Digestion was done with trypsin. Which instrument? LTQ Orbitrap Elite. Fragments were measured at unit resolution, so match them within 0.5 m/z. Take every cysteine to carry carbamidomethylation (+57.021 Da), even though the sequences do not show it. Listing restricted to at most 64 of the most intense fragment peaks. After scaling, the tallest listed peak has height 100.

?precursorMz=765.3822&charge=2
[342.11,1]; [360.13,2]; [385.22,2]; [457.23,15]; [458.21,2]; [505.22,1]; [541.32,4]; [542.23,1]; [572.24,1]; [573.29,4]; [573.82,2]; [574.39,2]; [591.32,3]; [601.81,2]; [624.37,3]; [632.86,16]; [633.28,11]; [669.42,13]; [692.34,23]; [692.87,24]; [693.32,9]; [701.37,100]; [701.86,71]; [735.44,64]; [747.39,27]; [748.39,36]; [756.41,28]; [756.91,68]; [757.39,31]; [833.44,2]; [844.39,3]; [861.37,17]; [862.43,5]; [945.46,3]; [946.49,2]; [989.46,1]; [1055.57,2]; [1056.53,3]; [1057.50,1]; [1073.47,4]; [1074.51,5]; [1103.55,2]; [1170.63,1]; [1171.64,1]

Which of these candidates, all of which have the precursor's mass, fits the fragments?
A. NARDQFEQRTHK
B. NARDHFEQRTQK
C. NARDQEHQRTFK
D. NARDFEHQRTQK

Choice A, NARDQFEQRTHK.

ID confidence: 99%
Peak labels:
385.22  y(3)
541.32  y(4)
669.42  y(5)
945.46  y(7)
1073.47  y(8)
457.23  b(4)
861.37  b(7)
989.46  b(8)
573.29  b(9)^2
692.34  b(11)^2
1055.57  y(8)-H2O
1056.53  y(8)-NH3
844.39  b(7)-NH3
833.44  a(7)
756.41  precursor-H2O^2
458.21  b(4) iso1
542.23  y(4) iso1
862.43  b(7) iso1
946.49  y(7) iso1
1057.50  y(8)-NH3 iso1